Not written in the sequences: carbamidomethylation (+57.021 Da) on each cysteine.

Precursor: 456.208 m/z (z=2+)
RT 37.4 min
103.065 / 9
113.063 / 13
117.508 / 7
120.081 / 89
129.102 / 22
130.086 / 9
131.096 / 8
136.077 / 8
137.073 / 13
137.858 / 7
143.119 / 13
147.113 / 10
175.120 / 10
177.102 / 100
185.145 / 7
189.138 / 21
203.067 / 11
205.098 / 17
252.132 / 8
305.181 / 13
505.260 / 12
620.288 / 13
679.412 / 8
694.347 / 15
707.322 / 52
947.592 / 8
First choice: GFSDAESAK 99%
Molecular formula: C38H58N10O16
Monoisotopic mass: 910.4032 Da
Intensity explained: 69%
Bond coverage: 5 of 8
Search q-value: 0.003
Source protein: Dienelactone hydrolase domain-containing protein (LOC112292979, A0A2K1J7B0)
Protein positions: 250-258
Species: Physcomitrium patens
Assigned peaks: 120.08: imm F, 129.10: y1-H2O, 130.09: y1-NH3, 147.11: y1, 177.10: a2, 203.07: SD internal, 205.10: b2, 305.18: y3, 505.26: y5, 620.29: y6, 707.32: y7

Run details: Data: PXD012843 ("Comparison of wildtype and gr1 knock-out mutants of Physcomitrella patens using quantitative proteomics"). Sample species: Physcomitrium patens. Recorded for this sample: material: protonema; treatment: high light; time: 1 h; mixed genotypes: wild type background (plastid roGFP2 sensor line) and gr1 knockout. Digestion was done with trypsin. For these measurements the instrument was Q Exactive and fragmentation was done by HCD.